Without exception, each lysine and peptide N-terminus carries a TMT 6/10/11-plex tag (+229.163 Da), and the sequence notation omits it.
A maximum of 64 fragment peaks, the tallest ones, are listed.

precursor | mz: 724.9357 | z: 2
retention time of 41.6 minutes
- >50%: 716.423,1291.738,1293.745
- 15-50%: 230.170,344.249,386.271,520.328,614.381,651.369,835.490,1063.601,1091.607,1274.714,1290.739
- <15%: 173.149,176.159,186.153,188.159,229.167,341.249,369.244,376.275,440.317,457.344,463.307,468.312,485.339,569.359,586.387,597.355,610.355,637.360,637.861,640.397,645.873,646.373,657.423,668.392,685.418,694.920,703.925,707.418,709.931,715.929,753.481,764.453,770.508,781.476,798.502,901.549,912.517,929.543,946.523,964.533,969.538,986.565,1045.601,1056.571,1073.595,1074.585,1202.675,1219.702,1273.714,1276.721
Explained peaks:
230.170  tag ion
376.275  y1
386.271  b1
457.344  a2
463.307  y2
468.312  b2-NH3
485.339  b2
520.328  y3
586.387  a3
597.355  b3-NH3
614.381  b3
651.369  y4
657.423  a4
668.392  b4-NH3
685.418  b4
715.929  p-H2O++
716.423  p-NH3++
764.453  y5
770.508  a5
781.476  b5-NH3
798.502  b5
835.490  y6
901.549  a6
912.517  b6-NH3
929.543  b6
946.523  y7-H2O
964.533  y7
969.538  b7-NH3
986.565  b7
1045.601  a8
1056.571  b8-NH3
1063.601  y8
1073.595  b8
Likeliest peptide: RVEAIMGSK
Certainty: firm
Competing matches: none
Organism: Drosophila melanogaster | Measured neutral mass: 1447.857 Da | Residues the ladder does not order: none

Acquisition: Organism: Drosophila melanogaster. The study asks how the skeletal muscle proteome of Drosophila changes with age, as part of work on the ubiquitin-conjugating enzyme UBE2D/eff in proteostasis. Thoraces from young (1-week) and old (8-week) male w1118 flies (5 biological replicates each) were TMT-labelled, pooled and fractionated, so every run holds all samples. Proteins were proteolysed with trypsin. Fragment spectra were generated by HCD and measured on Orbitrap Fusion.